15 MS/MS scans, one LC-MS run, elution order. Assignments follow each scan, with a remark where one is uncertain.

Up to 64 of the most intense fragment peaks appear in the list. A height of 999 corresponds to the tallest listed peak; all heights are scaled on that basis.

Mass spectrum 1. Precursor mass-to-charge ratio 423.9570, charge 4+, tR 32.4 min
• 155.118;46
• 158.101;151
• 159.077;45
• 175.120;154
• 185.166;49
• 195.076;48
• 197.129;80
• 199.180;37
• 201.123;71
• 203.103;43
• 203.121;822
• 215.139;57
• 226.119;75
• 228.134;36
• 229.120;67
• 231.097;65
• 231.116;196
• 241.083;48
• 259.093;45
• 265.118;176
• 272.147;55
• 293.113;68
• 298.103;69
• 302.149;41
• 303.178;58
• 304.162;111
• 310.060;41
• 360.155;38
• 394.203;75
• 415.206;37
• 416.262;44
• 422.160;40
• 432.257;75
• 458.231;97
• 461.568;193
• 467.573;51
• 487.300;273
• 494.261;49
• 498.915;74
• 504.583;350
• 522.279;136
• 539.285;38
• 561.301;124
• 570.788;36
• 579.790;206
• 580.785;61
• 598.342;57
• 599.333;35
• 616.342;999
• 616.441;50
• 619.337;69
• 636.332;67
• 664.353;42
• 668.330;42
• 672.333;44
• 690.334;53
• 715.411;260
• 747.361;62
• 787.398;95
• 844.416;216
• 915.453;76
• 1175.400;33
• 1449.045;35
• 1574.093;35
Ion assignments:
175.120	y1
265.118	a2
272.147	y4-H2O^2
293.113	b2
304.162	y2
422.160	b3
432.257	y3
458.231	y7^2
467.573	y11^3
522.279	y8^2
561.301	y4
570.788	y9-H2O^2
579.790	y9^2
636.332	y10^2
747.361	y5
844.416	y6
915.453	y7
Peptide: YEEIDKAPE(cam)EKER 0.55

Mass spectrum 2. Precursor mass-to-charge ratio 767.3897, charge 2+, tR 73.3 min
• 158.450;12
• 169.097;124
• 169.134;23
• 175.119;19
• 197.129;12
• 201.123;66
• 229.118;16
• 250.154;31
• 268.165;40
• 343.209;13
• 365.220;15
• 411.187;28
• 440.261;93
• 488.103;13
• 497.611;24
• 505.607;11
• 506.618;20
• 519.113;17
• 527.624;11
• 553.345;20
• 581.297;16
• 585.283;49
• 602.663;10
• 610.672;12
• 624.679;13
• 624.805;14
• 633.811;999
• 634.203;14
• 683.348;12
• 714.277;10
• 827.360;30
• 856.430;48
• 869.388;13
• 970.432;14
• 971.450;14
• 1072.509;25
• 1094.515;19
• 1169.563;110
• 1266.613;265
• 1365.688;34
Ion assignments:
169.097	b2
169.134	int. PV-CO
175.119	y1
197.129	int. PV
250.154	b3-H2O
268.165	b3
343.209	y3
365.220	b4
411.187	int. PPTD
440.261	y4
553.345	y5
585.283	y10^2
624.805	y11-H2O^2
633.811	y11^2
683.348	y12^2
714.277	int. PPTDC(cam)E(me)
856.430	y7
971.450	y8
1072.509	y9
1094.515	b10
1169.563	y10
1266.613	y11
1365.688	y12
Peptide: APVPPTDC(cam)E(me)IPPAR 0.90

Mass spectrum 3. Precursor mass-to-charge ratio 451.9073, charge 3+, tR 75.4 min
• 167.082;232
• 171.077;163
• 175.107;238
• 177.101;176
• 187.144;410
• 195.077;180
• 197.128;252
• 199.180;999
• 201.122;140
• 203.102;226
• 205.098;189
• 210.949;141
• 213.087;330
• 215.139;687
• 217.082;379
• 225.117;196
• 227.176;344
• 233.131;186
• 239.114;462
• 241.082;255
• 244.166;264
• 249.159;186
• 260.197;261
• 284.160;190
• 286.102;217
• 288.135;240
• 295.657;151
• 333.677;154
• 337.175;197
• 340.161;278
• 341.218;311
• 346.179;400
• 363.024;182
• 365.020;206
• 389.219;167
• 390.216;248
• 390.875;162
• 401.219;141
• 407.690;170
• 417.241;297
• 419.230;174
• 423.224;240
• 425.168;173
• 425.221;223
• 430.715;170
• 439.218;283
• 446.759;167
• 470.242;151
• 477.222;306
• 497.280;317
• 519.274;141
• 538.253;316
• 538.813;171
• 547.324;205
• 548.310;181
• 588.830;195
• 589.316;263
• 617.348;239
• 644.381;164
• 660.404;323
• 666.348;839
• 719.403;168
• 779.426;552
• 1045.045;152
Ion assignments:
241.082	b2-H2O
333.677	y5^2
390.216	y6^2
423.224	y3
446.759	y7^2
497.280	y8^2
538.253	y4
538.813	y9-H2O^2
666.348	y5
779.426	y6
Peptide: EETTIIKDFEK as its M+1 isotope 0.90

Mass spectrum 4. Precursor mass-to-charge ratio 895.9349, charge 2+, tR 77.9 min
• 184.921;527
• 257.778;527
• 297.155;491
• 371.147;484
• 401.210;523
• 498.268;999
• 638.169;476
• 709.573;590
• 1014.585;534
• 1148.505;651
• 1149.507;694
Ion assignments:
297.155	b3-H2O
401.210	y3
498.268	y4
1148.505	y10
1149.507	y10 iso1
Peptide: DKAEVVASTFDEPPER as its M+1 isotope 0.60

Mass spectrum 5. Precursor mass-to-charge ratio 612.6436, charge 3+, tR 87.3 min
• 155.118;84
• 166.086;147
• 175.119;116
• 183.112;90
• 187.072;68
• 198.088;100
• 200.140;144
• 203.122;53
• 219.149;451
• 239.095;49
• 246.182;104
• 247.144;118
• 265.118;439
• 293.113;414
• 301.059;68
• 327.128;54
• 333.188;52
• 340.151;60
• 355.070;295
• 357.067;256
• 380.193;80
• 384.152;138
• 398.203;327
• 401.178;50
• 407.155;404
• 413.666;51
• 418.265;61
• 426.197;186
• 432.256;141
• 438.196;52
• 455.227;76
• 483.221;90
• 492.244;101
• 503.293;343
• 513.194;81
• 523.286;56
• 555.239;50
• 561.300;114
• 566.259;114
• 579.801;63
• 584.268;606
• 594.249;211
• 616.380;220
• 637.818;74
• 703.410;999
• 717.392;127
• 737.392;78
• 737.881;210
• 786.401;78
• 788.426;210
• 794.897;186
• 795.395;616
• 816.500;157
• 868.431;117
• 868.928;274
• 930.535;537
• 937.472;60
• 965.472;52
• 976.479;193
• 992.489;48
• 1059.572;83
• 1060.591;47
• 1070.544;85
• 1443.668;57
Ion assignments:
219.149	a2
246.182	y2
247.144	b2
418.265	y4
523.286	y9^2
637.818	y11^2
737.881	y13^2
795.395	y14^2
868.928	y15^2
930.535	y8
Peptide: VFDSLNDN(deam)RNIETAVK 0.50; VFDSLNDNRN(deam)IETAVK 0.40
Localization is not certain.

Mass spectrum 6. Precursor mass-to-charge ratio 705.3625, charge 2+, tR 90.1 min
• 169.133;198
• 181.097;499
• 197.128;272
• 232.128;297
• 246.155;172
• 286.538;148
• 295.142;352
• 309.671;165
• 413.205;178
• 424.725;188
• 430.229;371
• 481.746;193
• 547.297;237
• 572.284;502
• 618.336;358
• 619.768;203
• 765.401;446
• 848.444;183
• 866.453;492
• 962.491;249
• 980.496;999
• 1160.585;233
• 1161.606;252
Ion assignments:
232.128	y2
309.671	b7^2
413.205	y4-NH3
424.725	b9-H2O^2
430.229	y4
481.746	b10-H2O^2
547.297	b6
618.336	b7
765.401	b8
848.444	b9-H2O
866.453	b9
962.491	b10-H2O
980.496	b10
1160.585	b12-H2O
Peptide: HGPAIAAFTNPTVN 0.90

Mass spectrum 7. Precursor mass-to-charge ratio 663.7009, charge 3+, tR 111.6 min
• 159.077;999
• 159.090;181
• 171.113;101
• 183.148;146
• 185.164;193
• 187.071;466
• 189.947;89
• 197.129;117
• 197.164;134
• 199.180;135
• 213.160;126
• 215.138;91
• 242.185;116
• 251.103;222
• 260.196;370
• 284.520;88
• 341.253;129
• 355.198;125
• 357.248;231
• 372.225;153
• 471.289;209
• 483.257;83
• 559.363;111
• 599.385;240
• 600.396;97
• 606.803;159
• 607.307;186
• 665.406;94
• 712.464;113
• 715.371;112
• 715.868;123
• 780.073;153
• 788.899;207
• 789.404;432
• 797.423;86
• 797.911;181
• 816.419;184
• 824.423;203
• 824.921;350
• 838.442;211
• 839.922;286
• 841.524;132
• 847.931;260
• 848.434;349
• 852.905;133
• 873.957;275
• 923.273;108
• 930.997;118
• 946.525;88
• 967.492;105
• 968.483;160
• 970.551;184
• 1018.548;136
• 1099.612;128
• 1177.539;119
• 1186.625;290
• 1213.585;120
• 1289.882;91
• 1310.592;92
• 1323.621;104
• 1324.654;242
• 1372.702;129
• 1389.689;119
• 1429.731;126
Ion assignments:
159.090	imm. W
242.185	b2
260.196	y2
341.253	b3
357.248	y3
471.289	y4
559.363	b5
599.385	y5
712.464	y6
715.371	y12^2
715.868	y12^2 iso1
788.899	y13^2
789.404	y13^2 iso1
816.419	b14^2
824.423	y14^2
824.921	y14^2 iso1
841.524	y7
873.957	y15^2
970.551	y8
1018.548	b9
1099.612	y9
1186.625	y10
1372.702	y11
1389.689	b12
1429.731	y12
Peptide: KLVAFGWSEEEIKNPIK as its M+1 isotope 0.99

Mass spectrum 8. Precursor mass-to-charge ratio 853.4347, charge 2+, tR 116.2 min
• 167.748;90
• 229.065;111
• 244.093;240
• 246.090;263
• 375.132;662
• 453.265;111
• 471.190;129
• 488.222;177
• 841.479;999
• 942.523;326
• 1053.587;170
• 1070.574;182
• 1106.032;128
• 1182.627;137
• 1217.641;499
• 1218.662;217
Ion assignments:
229.065	b2-NH3
244.093	int. NE
246.090	b2
375.132	b3
471.190	b4-NH3
488.222	b4
841.479	y8
942.523	y9
1070.574	y10
1217.641	y11
Peptide: MNELFQTPQVEAGIK as its M+1 isotope 0.90

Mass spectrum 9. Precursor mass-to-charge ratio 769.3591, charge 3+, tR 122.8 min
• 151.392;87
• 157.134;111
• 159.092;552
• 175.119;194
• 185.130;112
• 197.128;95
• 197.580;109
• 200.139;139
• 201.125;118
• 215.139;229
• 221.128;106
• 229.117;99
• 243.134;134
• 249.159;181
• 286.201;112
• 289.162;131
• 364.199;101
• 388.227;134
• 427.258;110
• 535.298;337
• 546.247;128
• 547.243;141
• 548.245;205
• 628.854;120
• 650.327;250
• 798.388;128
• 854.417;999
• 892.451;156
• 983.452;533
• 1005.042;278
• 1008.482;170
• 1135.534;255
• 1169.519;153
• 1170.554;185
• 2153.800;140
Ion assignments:
159.092	imm. W
175.119	y1
249.159	a2
289.162	y2
388.227	y3
535.298	y4
650.327	y5
854.417	y7
892.451	b8
983.452	y8
1135.534	b10
1169.519	y9
Peptide: IYKGEATEQDWEGFDFVNR as its M+2 isotope 0.99

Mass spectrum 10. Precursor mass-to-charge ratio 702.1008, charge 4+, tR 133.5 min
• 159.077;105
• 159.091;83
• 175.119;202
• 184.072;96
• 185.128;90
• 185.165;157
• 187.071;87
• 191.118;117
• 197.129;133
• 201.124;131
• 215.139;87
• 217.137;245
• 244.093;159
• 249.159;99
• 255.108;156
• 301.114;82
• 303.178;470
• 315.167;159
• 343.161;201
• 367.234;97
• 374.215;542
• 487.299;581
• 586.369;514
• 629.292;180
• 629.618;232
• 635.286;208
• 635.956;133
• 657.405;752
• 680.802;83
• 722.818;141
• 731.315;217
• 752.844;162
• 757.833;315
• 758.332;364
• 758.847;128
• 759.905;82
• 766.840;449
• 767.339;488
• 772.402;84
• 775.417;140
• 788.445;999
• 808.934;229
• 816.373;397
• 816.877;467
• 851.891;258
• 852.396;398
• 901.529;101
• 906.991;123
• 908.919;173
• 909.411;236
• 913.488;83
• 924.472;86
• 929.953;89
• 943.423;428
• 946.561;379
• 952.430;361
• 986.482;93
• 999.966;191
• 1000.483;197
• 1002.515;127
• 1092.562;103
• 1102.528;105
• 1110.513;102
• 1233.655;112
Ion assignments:
159.077	a2
175.119	y1
185.128	int. LA
187.071	b2
201.124	int. SL
301.114	b3
303.178	y3
315.167	int. NSL
374.215	y4
487.299	y5
586.369	y6
635.286	b19^3
657.405	y7
680.802	b13^2
731.315	b14^2
757.833	b15-H2O^2
758.332	b15-NH3^2
766.840	b15^2
767.339	b15^2 iso1
788.445	y8
816.373	b16^2
816.877	b16^2 iso1
851.891	b17^2
852.396	b17^2 iso1
901.529	y9
908.919	b18^2
943.423	b19-H2O^2
952.430	b19^2
999.966	b20-H2O^2
Peptide: DANVGIHAHNDSETAVANSLMAVLAGAR as its M+1 isotope 0.99

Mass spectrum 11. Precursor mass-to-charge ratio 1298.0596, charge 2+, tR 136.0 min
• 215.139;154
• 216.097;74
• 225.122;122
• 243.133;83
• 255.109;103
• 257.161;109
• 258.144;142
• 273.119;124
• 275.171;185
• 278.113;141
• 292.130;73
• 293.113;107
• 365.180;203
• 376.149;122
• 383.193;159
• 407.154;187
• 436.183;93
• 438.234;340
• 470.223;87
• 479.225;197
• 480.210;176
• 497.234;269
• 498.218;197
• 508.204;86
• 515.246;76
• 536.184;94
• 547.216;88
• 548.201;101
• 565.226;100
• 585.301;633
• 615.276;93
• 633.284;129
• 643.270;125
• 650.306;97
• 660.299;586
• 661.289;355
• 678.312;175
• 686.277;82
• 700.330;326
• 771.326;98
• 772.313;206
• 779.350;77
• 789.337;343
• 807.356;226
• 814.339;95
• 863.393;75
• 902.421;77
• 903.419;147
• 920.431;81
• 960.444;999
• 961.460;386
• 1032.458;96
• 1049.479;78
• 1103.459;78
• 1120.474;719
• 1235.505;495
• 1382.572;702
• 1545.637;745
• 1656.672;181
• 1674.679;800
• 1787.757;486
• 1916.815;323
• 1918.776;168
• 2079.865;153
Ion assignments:
215.139	a2
216.097	int. TN
225.122	b2-H2O
243.133	b2
255.109	int. GTN-H2O
257.161	y2-H2O
258.144	y2-NH3
273.119	int. GTN
275.171	y2
278.113	int. NY
292.130	int. YQ
293.113	int. YE
376.149	int. PYD
383.193	b4-H2O
407.154	int. NYE
436.183	int. GTNY
438.234	y3
497.234	b5-H2O
498.218	b5-NH3
508.204	int. TNYE
515.246	b5
536.184	int. DC(cam)PY
585.301	y4
660.299	b6-H2O
661.289	b6-NH3
678.312	b6
686.277	int. PYDFY
700.330	y5
789.337	b7-H2O
807.356	b7
814.339	int. PYDFYQ
863.393	y6
902.421	b8-H2O
903.419	b8-H2O iso1
920.431	b8
960.444	y7
1032.458	b9-NH3
1049.479	b9
1103.459	y8-NH3
1120.474	y8
1235.505	y9
1382.572	y10
1545.637	y11
1656.672	y12-H2O
1674.679	y12
1787.757	y13
1916.815	y14
2079.865	y15
Peptide: ELGTNYEIEYFDC(cam)PYDFYQK as its M+1 isotope 0.99

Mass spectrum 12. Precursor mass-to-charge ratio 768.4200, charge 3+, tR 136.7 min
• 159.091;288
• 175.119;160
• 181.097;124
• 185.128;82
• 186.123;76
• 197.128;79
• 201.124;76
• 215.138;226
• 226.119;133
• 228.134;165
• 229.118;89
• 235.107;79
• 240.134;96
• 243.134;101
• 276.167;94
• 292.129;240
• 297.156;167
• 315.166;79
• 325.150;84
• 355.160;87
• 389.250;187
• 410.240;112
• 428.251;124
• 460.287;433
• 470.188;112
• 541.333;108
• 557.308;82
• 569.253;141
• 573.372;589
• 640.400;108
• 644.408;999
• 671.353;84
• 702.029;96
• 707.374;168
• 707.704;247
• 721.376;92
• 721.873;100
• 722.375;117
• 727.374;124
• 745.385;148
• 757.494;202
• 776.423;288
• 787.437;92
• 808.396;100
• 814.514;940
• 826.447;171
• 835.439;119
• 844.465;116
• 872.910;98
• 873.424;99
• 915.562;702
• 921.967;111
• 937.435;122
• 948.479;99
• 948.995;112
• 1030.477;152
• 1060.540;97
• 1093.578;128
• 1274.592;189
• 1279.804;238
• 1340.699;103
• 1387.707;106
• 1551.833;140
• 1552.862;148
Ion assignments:
175.119	y1
185.128	int. LA
186.123	b2
197.128	int. LT-H2O
201.124	int. DL-CO
215.138	int. LT
229.118	int. DL
243.134	int. EI
276.167	y2
297.156	b3-H2O
315.166	b3
389.250	y3
410.240	b4-H2O
428.251	b4
460.287	y4
541.333	b5
573.372	y5
640.400	b6
644.408	y6
721.376	y14-NH3^2
721.873	y14-NH3^2 iso1
722.375	y14-NH3^2 iso2
757.494	y7
787.437	b7
814.514	y8
826.447	b8-H2O
844.465	b8
915.562	y9
1274.592	b12
Peptide: GKEIIVM(ox)GAEDDLTGLAIALTR as its M+1 isotope 0.99

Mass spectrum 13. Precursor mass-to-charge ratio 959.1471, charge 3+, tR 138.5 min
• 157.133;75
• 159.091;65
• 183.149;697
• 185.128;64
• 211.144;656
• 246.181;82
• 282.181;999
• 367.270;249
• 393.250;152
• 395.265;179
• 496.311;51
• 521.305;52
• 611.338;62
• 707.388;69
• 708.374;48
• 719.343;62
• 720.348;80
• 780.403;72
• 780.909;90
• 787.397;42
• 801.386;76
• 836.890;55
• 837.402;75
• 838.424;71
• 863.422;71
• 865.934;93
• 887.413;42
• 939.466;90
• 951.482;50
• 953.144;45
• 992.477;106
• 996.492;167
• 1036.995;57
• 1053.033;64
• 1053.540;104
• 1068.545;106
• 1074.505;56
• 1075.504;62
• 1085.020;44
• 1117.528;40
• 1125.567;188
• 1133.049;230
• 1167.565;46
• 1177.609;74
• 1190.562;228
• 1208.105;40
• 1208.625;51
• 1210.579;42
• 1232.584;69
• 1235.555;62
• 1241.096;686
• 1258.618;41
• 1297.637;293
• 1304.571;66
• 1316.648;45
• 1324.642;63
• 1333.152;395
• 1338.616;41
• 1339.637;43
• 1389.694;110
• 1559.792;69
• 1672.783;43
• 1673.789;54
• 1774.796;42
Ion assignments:
157.133	int. LA-CO
159.091	imm. W
183.149	a2
185.128	int. LA
211.144	b2
246.181	y2
282.181	b3
367.270	a4
393.250	y3
395.265	b4
496.311	b5
521.305	y4
611.338	b6
707.388	y5
780.403	y12^2
780.909	y12^2 iso1
838.424	y6
865.934	y14^2
939.466	y15^2
953.144	prec-H2O^3
996.492	y16^2
1053.033	y17^2
1053.540	y17^2 iso1
1085.020	b19^2
1133.049	y18^2
1177.609	y9
1190.562	y19^2
1232.584	y20-NH3^2
1241.096	y20^2
1297.637	y21^2
1316.648	b12
1324.642	y22-NH3^2
1333.152	y22^2
1389.694	y23^2
1559.792	y12
Peptide: PLAITDC(cam)LNFGNPERPEIMWQFVK 0.99

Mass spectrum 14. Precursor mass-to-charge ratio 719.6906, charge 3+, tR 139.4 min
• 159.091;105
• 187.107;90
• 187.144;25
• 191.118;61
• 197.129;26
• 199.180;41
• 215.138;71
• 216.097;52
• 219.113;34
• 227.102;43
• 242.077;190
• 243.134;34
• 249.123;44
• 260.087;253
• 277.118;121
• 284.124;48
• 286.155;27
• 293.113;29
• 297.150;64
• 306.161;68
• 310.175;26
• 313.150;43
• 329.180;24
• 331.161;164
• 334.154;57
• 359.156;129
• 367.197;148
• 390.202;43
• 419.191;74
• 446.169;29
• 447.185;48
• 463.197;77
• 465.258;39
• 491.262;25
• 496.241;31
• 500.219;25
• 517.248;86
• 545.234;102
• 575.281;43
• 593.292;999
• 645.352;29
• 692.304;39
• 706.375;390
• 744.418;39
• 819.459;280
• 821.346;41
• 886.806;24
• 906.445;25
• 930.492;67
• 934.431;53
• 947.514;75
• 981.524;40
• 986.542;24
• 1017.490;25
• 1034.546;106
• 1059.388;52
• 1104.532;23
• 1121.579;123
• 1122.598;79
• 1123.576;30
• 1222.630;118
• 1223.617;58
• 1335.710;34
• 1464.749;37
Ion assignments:
159.091	imm. W
187.144	int. LT-CO
197.129	int. LT-H2O
215.138	int. LT
216.097	int. SQ
227.102	int. PE
242.077	b3-H2O
243.134	int. EL
249.123	int. FE-CO
260.087	b3
277.118	int. FE
284.124	int. PEG
286.155	int. VW
297.150	y5^2
306.161	int. WF-CO
310.175	y2
329.180	int. SQL
331.161	a4
334.154	int. WF
359.156	b4
367.197	y3
390.202	int. FEL
447.185	int. PEGY
463.197	int. WFE
465.258	y8-H2O^2
496.241	y4
545.234	b5
575.281	y5-H2O
593.292	y5
692.304	b6
706.375	y6
819.459	y7
821.346	b7
930.492	y8-NH3
934.431	b8
947.514	y8
1034.546	y9
1121.579	y10
1222.630	y11
1335.710	y12
1464.749	y13
Peptide: GSDVWFELTSSQLLPEGYK as its M+1 isotope 0.99

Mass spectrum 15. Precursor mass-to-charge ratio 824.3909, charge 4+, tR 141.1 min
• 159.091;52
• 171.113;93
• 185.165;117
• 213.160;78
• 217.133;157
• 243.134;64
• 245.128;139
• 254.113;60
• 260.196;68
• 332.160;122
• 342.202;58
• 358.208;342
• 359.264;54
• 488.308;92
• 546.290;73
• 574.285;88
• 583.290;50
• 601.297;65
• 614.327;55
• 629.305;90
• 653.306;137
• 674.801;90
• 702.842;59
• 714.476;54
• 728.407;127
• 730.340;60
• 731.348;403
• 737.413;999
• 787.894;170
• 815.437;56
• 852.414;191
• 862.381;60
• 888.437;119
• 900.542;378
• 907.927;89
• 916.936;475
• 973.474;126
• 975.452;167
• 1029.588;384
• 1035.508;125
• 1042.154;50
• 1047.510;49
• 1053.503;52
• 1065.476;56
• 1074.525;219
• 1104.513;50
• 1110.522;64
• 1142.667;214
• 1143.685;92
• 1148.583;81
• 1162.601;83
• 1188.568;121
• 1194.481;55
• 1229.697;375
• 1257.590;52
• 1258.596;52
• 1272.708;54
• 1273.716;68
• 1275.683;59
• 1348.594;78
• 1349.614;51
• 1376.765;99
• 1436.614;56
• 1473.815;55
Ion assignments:
171.113	b2
358.208	y4
546.290	y6
653.306	y12^2
674.801	b11^2
702.842	y13^2
731.348	b12^2
787.894	y15^2
852.414	y16^2
862.381	b7
907.927	b15-H2O^2
916.936	b15^2
973.474	y18^2
975.452	b8
1053.503	y19^2
1065.476	y28^3
1074.525	b9
1110.522	y20^2
1188.568	b10
1348.594	b11
Peptide: VAEFYHDLVNC(cam)IEELGVPRDFEDSTPGGK as its M+1 isotope 0.99

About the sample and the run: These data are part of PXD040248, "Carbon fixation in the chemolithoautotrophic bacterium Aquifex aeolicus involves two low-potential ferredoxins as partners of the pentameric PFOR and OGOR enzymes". Derived from Aquifex aeolicus. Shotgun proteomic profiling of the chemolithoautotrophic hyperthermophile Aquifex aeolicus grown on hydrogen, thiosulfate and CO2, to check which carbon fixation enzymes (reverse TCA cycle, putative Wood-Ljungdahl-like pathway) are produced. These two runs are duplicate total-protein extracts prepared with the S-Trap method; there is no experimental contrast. Sample details: strain: VF5; material: cells; medium: SME mineral medium with H2/CO2 and thiosulfate; time: late exponential phase; extract: soluble fraction. The enzyme used for digestion was trypsin. The fragmentation method was HCD, and the measurements were made on Q Exactive.